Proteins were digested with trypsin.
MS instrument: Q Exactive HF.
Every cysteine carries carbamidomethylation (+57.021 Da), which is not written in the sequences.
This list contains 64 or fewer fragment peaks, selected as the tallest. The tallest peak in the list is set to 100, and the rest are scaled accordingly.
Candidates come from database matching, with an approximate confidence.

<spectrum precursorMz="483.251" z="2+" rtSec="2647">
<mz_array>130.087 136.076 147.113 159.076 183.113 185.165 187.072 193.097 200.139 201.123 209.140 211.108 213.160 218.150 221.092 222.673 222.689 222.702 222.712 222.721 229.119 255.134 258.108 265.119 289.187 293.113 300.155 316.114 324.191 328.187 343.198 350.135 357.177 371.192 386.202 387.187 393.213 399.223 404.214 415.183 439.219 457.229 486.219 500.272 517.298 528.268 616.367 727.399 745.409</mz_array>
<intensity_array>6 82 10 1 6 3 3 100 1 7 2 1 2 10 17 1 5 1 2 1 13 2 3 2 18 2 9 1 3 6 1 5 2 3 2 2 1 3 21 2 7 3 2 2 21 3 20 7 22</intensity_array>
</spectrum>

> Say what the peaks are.
147.11 (y1 +K), 218.15 (y2 +A), 289.19 (y3 +A), 404.21 (y4 +D), 517.30 (y5 +I), 616.37 (y6 +V), 745.41 (y7 +E), 221.09 (b2 +GY), 350.14 (b3 +E), 130.09 (y1-NH3), 200.14 (y2-H2O), 201.12 (y2-NH3), 386.20 (y4-H2O), 387.19 (y4-NH3), 500.27 (y5-NH3), 727.40 (y7-H2O), 193.10 (a2), 159.08 (int. DA-CO), 185.17 (int. VI-CO), 187.07 (int. DA), 211.11 (int. EV-H2O), 213.16 (int. VI), 229.12 (int. EV), 258.11 (int. DAA), 265.12 (int. YE-CO), 293.11 (int. YE), 300.16 (int. IDA), 328.19 (int. VID), 371.19 (int. IDAA), 399.22 (int. VIDA), 457.23 (int. EVID), 136.08 (immonium Y)

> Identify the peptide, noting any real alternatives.
GYEVIDAAK
Estimated confidence: confident